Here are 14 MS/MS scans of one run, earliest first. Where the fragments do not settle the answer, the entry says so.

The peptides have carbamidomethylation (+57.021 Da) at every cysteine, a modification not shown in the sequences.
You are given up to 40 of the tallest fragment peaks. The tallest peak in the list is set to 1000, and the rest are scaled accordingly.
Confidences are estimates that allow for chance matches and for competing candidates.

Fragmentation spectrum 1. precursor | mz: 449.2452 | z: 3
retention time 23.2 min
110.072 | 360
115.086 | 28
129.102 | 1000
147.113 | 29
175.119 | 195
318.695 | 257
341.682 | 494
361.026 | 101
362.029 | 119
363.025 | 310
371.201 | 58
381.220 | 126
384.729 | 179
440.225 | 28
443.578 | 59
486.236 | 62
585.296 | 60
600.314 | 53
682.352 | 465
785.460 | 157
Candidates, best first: {"[Gln->pyro-Glu]-QQKKPAPVDHSK": 0.90}
Elemental formula: C59H96N18O18 | Explained intensity: 67% | Bonds covered: 5 of 11 | Organism: Pseudomonas putida | Residues the ladder does not order: Q1-A6, H10-S11
Peak identities: 110.072: Imm-H, 129.102: y1-H2O, 147.113: y1, 341.682: y6 2+, 371.201: y3, 381.220: b7 2+, 443.578: prec-NH3 3+, 486.236: y4, 585.296: y5, 600.314: b11 2+, 682.352: y6

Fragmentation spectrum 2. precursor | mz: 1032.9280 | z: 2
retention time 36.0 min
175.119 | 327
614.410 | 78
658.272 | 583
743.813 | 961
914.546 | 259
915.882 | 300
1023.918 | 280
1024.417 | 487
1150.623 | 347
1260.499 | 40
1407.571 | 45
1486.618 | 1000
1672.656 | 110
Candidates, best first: {"AYSAGEPEACKQDHCADR": 0.90}
Elemental formula: C82H125N27O32S2 | Explained intensity: 86% | Bonds covered: 6 of 17 | Organism: Pseudomonas putida | Residues the ladder does not order: A1-Y2, S3-A4, G5-E6, P7-E8, A9-D13, H14-D17
Peak identities: 175.119: y1, 658.272: y5, 743.813: y12 2+, 915.882: y16 2+, 1023.918: prec-H2O 2+, 1024.417: prec-NH3 2+, 1260.499: y10, 1407.571: b13, 1486.618: y12, 1672.656: y14

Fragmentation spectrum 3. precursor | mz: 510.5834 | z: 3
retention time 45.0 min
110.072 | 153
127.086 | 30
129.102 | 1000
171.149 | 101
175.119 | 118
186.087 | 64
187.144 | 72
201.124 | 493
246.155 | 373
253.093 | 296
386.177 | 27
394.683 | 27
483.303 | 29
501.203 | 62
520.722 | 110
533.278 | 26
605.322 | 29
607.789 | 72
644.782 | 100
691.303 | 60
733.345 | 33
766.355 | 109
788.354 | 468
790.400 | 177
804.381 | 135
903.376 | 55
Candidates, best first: {"LKTFHDPSQDDAR": 0.99}
Elemental formula: C65H100N20O23 | Explained intensity: 35% | Bonds covered: 7 of 12 | Organism: Pseudomonas putida | Residues the ladder does not order: L1-K2, T3-F4, S8-D11
Peak identities: 110.072: Imm-H, 175.119: y1, 246.155: y2, 394.683: y7 2+, 520.722: y9 2+, 644.782: y11 2+, 691.303: y6, 788.354: y7, 903.376: y8

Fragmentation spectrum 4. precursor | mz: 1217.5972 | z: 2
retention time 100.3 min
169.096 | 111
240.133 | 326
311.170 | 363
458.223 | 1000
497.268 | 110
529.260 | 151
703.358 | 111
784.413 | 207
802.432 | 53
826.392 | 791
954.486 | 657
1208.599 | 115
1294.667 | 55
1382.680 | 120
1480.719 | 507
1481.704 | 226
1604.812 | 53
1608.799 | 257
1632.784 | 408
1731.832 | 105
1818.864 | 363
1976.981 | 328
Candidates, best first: {"ATVTDKSVSYEEAVKPAEAPAAAE": 0.90}
Elemental formula: C105H168N26O40 | Explained intensity: 93% | Bonds covered: 8 of 23 | Organism: Pseudomonas putida | Residues the ladder does not order: A1-K6, S9-Y10, E11-V14, P16-E18, P20-E24
Peak identities: 169.096: int(PA), 240.133: int(APA), 311.170: int(APAA), 458.223: y5, 529.260: y6, 703.358: b7, 784.413: b8-H2O, 802.432: b8, 826.392: y9, 954.486: y10, 1208.599: prec-H2O 2+, 1382.680: y14, 1480.719: b14, 1608.799: b15, 1632.784: y16, 1731.832: y17, 1818.864: y18, 1976.981: b19

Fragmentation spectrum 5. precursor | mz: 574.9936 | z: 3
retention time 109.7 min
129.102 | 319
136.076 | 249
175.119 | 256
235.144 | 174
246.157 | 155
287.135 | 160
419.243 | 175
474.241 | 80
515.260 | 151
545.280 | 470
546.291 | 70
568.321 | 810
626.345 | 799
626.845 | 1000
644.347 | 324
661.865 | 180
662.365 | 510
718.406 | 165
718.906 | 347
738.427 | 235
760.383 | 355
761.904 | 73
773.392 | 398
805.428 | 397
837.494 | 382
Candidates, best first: {"LTGRPGGVVLEVANQGR": 0.99}
Elemental formula: C73H127N25O23 | Explained intensity: 26% | Bonds covered: 7 of 16 | Organism: Pseudomonas putida | Residues the ladder does not order: L1-V8, N14-G16
Peak identities: 175.119: y1, 474.241: y4, 545.280: y5, 644.347: y6, 738.427: b8, 773.392: y7, 837.494: b9

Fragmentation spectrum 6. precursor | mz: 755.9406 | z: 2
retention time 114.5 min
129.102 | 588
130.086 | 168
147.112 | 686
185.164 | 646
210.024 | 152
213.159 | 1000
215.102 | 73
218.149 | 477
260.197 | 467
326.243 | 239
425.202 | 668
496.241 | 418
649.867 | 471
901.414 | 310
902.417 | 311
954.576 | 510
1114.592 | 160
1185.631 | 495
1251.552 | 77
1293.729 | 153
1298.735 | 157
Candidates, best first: {"LVIACPDRVGIVAK": 0.90}
Elemental formula: C67H119N19O18S | Explained intensity: 70% | Bonds covered: 6 of 13 | Organism: Pseudomonas putida | Residues the ladder does not order: L1-V2, P6-V12
Peak identities: 129.102: y1-H2O, 130.086: y1-NH3, 147.112: y1, 185.164: a2, 213.159: b2, 218.149: y2, 326.243: b3, 649.867: y12 2+, 954.576: y9, 1114.592: y10, 1185.631: y11, 1293.729: b12, 1298.735: y12

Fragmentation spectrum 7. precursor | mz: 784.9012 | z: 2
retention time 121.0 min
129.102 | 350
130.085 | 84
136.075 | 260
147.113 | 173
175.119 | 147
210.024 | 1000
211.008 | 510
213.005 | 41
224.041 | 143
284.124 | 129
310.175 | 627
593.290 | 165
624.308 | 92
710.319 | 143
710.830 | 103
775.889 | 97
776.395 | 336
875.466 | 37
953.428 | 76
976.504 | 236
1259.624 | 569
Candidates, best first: {"LDRYLDVTPADYK": 0.90}
Elemental formula: C71H109N17O23 | Explained intensity: 58% | Bonds covered: 5 of 12 | Organism: Pseudomonas putida | Residues the ladder does not order: L1-D6, P9-D11
Peak identities: 129.102: y1-H2O, 130.085: y1-NH3, 136.075: Imm-Y, 147.113: y1, 284.124: int(PAD), 310.175: y2, 593.290: y5, 775.889: prec-H2O 2+, 776.395: b6, 875.466: b7, 976.504: b8, 1259.624: b11

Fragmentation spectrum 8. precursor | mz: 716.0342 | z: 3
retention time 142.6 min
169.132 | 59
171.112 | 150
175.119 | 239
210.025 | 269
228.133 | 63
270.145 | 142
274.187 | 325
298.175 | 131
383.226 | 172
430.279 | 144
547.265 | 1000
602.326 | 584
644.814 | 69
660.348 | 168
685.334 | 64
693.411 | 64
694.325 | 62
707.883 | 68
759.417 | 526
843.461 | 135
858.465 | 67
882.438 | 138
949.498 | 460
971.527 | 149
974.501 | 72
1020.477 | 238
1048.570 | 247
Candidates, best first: {"TPALCLHGVHDSVVIPSMGR": 0.90}
Elemental formula: C92H152N28O27S2 | Explained intensity: 57% | Bonds covered: 9 of 19 | Organism: Pseudomonas putida | Residues the ladder does not order: T1-P2, C5-V9, H10-S12, P16-G19
Peak identities: 171.112: a2, 175.119: y1, 270.145: b3, 298.175: int(IPS), 383.226: b4, 547.265: y5, 644.814: b12 2+, 660.348: y6, 685.334: b13-H2O 2+, 759.417: y7, 882.438: y16 2+, 949.498: b9, 974.501: y18 2+

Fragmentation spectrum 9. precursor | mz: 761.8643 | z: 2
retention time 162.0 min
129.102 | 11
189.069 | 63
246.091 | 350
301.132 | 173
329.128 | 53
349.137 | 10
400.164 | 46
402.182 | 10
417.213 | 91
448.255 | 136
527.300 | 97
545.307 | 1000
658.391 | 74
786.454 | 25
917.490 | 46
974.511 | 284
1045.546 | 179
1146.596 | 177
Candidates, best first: {"MGGMTAGMQLPPGFK": 0.99}
Elemental formula: C66H107N17O18S3 | Explained intensity: 83% | Bonds covered: 10 of 14 | Organism: Pseudomonas putida | Residues the ladder does not order: M1-G2, P12-K15
Peak identities: 129.102: y1-H2O, 189.069: b2, 246.091: b3, 448.255: y4, 545.307: y5, 658.391: y6, 786.454: y7, 917.490: y8, 974.511: y9, 1045.546: y10, 1146.596: y11

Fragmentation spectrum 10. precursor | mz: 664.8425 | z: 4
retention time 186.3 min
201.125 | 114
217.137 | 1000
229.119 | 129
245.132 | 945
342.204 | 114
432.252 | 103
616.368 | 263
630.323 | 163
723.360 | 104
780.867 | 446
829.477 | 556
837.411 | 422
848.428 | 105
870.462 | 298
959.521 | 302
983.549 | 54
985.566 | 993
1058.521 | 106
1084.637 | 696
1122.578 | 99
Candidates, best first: {"LDLAKAEEILDADHYGLEEVKER": 0.99}
Elemental formula: C116H186N30O41 | Explained intensity: 37% | Bonds covered: 12 of 22 | Organism: Pseudomonas putida | Residues the ladder does not order: A4-K5, A6-E8, A12-D13, G16-V20, K21-R23
Peak identities: 201.125: a2, 229.119: b2, 342.204: b3, 432.252: y3, 630.323: y10 2+, 723.360: y12 2+, 780.867: y13 2+, 837.411: y14 2+, 848.428: y22 3+, 870.462: b8, 959.521: y8, 983.549: b9, 1058.521: y18 2+, 1122.578: y9
Further peaks fit a co-eluting peptide: MLVGVNVLADAVK [z=2] - 245.132: b2, 616.368: y6, 829.477: y8, 985.566: y10, 1084.637: y11

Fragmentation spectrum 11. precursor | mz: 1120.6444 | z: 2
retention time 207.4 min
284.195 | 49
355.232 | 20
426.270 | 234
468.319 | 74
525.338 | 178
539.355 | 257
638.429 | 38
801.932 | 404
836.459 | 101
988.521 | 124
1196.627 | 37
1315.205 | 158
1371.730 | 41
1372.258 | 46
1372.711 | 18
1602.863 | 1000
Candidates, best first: {"AVLIAAVPPLMVQTPGNPGGLPK": 0.60}
Peak identities: 284.195: b3, 355.232: int(IAAV), 468.319: b5, 539.355: b6, 638.429: b7, 801.932: y16 2+, 836.459: y9, 1602.863: y16

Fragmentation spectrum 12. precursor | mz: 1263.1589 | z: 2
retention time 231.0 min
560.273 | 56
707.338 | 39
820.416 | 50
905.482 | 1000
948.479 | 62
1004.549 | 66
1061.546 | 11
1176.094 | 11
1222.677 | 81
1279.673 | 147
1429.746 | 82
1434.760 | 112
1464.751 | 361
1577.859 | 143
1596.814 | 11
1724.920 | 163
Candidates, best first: {"LQPDSFIFIGQGAFVPPGEGPVPR": 0.90}
Elemental formula: C119H177N29O32 | Explained intensity: 79% | Bonds covered: 6 of 23 | Organism: Pseudomonas putida | Residues the ladder does not order: L1-I7, G10-Q11, G12-F14, P16-R24
Peak identities: 560.273: int(PDSFI), 707.338: int(PDSFIF), 905.482: y9, 948.479: b8, 1004.549: y10, 1279.673: y13, 1464.751: y15, 1724.920: y17

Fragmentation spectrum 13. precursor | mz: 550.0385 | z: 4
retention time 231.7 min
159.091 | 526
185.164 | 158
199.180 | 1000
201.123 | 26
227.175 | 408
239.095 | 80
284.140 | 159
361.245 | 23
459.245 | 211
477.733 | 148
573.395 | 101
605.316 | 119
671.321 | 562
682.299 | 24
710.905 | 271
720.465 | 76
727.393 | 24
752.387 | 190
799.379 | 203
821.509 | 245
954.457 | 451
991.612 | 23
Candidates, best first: {"LLIVQGTAFNWPWPDHFR": 0.60}
Peak identities: 159.091: Imm-W, 199.180: a2, 227.175: b2, 284.140: int(WP), 459.245: y3, 477.733: y7 2+, 671.321: y5, 954.457: y7
Further peaks fit a co-eluting peptide: LIDGKEAVTFLVTIK [z=3] - 361.245: y3, 573.395: y5, 720.465: y6, 727.393: b7, 821.509: y7, 991.612: y9

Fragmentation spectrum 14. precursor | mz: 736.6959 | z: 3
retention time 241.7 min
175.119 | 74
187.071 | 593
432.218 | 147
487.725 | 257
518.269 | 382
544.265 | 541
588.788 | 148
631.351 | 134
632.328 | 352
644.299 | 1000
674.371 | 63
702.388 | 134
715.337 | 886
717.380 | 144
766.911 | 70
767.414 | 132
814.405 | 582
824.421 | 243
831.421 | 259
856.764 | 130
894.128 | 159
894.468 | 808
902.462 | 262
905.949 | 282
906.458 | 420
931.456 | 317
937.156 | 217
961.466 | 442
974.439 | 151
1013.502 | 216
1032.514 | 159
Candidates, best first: {"QFNEAGMLTLAAFVAPDAEGR": 0.90}
Elemental formula: C97H150N26O31S | Explained intensity: 35% | Bonds covered: 7 of 20 | Organism: Pseudomonas putida | Residues the ladder does not order: Q1-A11, P16-D17, A18-G20
Peak identities: 175.119: y1, 432.218: y4, 644.299: y6, 715.337: y7, 814.405: y8, 961.466: y9, 974.439: b9-H2O, 1032.514: y10

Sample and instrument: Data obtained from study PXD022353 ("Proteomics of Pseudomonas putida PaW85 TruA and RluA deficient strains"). Source species: Pseudomonas putida KT2440. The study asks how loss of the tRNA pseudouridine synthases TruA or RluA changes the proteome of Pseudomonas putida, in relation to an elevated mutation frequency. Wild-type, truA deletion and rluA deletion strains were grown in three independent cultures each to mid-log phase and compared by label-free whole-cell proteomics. Sample conditions: strain: PaW85 (KT2440 isogenic); material: whole cells; genotype: rluA deletion; medium: M9 glucose + casamino acids; time: mid-log phase. Peptides were produced with trypsin as the protease. Instrument | LTQ Orbitrap XL.